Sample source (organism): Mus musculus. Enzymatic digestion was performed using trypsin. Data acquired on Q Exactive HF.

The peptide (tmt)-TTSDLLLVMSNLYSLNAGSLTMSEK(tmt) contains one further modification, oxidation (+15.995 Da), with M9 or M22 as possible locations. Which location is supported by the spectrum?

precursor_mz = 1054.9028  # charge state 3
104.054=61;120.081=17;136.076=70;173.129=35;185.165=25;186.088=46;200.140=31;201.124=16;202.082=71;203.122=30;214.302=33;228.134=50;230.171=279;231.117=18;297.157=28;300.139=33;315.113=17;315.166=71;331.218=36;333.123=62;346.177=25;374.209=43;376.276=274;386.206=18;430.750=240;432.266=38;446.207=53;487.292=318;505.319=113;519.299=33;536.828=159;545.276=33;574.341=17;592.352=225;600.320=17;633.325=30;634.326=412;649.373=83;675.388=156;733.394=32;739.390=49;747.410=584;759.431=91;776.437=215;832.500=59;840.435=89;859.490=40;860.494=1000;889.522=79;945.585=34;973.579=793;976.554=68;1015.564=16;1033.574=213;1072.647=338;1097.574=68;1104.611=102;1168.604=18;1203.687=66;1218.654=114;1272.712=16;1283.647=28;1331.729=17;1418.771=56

There is a fit between y5 at 840.435, y8 at 1097.574 and b9 at 1203.687 and M22, and none between y5 at 840.435, y8 at 1097.574 and b9 at 1203.687 and M9. Position of the modification: M22. Written out: (tmt)-TTSDLLLVMSNLYSLNAGSLTM(ox)SEK(tmt).

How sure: very strong
Fragment ions: 376.28 = y1, 505.32 = y2, 592.35 = y3, 739.39 = y4, 840.44 = y5, 1097.57 = y8, 1168.60 = y9, 331.22 = b1, 432.27 = b2, 519.30 = b3, 634.33 = b4, 747.41 = b5, 860.49 = b6, 973.58 = b7, 1072.65 = b8, 1203.69 = b9, 574.34 = y3-18, 675.39 = y4-64, 776.44 = y5-64, 889.52 = y6-64, 976.55 = y7-64, 1033.57 = y8-64, 1104.61 = y9-64, 1218.65 = y10-64, 1418.77 = y12-64, 1272.71 = b10-18, 832.50 = a6, 945.59 = a7, 173.13 = int(SL-28), 186.09 = int(NA), 200.14 = int(NL-28), 201.12 = int(SL), 202.08 = int(SN), 203.12 = int(VM-28), 228.13 = int(NL), 231.12 = int(VM), 297.16 = int(SNL-18), 315.11 = int(MSN-18), 315.17 = int(SNL), 333.12 = int(MSN), 386.21 = int(SLNA), 446.21 = int(MSNL), 104.05 = immonium M, 136.08 = immonium Y, 230.17 = whole tag